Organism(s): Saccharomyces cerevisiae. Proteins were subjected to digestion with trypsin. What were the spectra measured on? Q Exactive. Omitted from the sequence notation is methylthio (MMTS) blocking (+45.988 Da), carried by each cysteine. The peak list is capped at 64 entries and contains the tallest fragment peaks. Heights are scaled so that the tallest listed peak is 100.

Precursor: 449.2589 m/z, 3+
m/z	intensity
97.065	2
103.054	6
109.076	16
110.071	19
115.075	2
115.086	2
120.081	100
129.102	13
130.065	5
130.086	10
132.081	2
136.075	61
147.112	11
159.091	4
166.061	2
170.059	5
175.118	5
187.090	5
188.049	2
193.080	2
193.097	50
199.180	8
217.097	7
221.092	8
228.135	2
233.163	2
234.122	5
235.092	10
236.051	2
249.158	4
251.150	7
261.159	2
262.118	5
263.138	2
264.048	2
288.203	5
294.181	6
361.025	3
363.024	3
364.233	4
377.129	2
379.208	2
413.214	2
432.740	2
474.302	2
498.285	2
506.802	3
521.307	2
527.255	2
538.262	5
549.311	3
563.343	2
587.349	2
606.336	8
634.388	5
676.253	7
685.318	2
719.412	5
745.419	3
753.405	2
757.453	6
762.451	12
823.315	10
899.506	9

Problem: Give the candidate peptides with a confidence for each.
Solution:
* GYILHQLNLFK, probability 99%

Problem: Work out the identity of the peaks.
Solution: 120.081: immonium F, 136.075: immonium Y, 193.097: a2, 110.071: immonium H, 129.102: y1-H2O, 762.451: y6, 147.112: y1, 130.086: y1-NH3, 899.506: y7, 221.092: b2, 251.150: int LH, 294.181: y2, 634.388: y5, 364.233: int ILH, 506.802: y8++, 745.419: y6-NH3, 261.159: y4++, 379.208: int LHQ, 563.343: y9++, 498.285: y8-NH3++, 228.135: int LN, 521.307: y4

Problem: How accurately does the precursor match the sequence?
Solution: The calculated m/z comes out at 449.2591, for an error of -0.4 ppm.

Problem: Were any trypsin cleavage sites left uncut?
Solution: It has none.